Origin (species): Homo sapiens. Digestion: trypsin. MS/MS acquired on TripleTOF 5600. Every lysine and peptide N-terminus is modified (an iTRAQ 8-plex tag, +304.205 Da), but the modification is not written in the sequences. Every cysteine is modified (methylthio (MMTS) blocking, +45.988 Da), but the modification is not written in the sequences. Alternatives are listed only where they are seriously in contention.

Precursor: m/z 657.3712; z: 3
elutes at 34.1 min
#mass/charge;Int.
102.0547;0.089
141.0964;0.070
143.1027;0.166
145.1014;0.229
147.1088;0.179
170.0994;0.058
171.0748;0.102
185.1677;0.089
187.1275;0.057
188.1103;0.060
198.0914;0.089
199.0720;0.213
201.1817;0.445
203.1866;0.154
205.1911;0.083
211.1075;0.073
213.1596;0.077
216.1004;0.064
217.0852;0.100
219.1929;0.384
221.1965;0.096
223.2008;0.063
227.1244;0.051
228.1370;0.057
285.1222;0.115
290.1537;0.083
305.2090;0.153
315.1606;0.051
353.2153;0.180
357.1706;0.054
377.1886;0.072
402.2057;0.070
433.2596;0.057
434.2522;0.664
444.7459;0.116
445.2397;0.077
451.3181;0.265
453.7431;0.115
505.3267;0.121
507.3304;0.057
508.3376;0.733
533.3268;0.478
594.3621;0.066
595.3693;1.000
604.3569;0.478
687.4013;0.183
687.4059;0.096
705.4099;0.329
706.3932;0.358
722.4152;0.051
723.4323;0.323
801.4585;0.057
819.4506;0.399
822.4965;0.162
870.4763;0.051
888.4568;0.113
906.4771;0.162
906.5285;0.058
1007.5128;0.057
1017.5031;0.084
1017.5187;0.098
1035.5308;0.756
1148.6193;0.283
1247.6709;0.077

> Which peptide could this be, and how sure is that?
EVATNSELVQSGK
Est. probability: 0.99

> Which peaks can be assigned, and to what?
451.32: y(1)
508.34: y(2)
595.37: y(3)
723.43: y(4)
822.50: y(5)
434.25: b(1)
533.33: b(2)
604.36: b(3)
705.41: b(4)
819.45: b(5)
906.48: b(6)
1035.53: b(7)
1148.62: b(8)
1247.67: b(9)
706.39: y(4)-NH3
353.22: y(4)-H2O++
687.40: b(4)-H2O
888.46: b(6)-H2O
1017.52: b(7)-H2O
505.33: a(2)
213.16: internal-LV
102.05: imm E

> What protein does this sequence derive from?
Keratin, type I cytoskeletal 14 (KRT14, P02533), residues 316 to 328; it is shared, with other genes numbering 1.

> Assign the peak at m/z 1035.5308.
Peak m/z 1035.5308 -> b(7): the first 7 residues (EVATNSE), charge 1+.